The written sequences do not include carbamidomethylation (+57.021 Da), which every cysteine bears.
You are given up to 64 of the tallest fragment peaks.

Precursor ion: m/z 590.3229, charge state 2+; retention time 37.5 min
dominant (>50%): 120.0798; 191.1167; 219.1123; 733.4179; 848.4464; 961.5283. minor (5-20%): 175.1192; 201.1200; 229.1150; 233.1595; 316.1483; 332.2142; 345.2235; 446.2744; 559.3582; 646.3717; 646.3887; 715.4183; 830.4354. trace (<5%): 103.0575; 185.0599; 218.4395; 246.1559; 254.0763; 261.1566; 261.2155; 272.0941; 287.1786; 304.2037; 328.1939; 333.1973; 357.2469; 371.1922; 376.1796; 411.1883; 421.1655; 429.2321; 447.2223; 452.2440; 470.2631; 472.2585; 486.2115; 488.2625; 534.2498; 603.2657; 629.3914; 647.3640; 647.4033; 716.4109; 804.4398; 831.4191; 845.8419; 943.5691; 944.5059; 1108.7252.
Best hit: AFIDSSITVAR, probability 99%
Precursor error: +1.4 ppm
Explained intensity: 88%
Backbone bonds with an ion: 9 of 10
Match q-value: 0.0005
Neutral mass: 1178.631 Da
Stretches of unproven order: A1-F2
Interpreted peaks: 120.0798 (F immonium), 175.1192 (y1+), 191.1167 (a2+), 201.1200 (int SI), 219.1123 (b2+), 229.1150 (int ID), 246.1559 (y2+), 261.1566 (int FI), 304.2037 (a3+), 316.1483 (int IDS), 328.1939 (y3-NH3+), 345.2235 (y3+), 376.1796 (int FID), 446.2744 (y4+), 447.2223 (b4+), 472.2585 (y9-H2O++), 534.2498 (b5+), 559.3582 (y5+), 646.3887 (y6+), 647.4033 (y6+ 13C), 733.4179 (y7+), 830.4354 (y8-H2O+), 831.4191 (y8-NH3+), 848.4464 (y8+), 944.5059 (y9-NH3+), 961.5283 (y9+)

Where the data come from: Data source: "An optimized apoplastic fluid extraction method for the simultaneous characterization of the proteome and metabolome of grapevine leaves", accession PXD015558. In terms of species, the sample is from Vitis vinifera. Conditions of this sample: material: leaf apoplastic fluid; extract: apoplastic proteins, methanol/ammonium acetate precipitated, in-gel trypsin digest. Proteins were proteolysed with trypsin. For these measurements the instrument was TripleTOF 6600.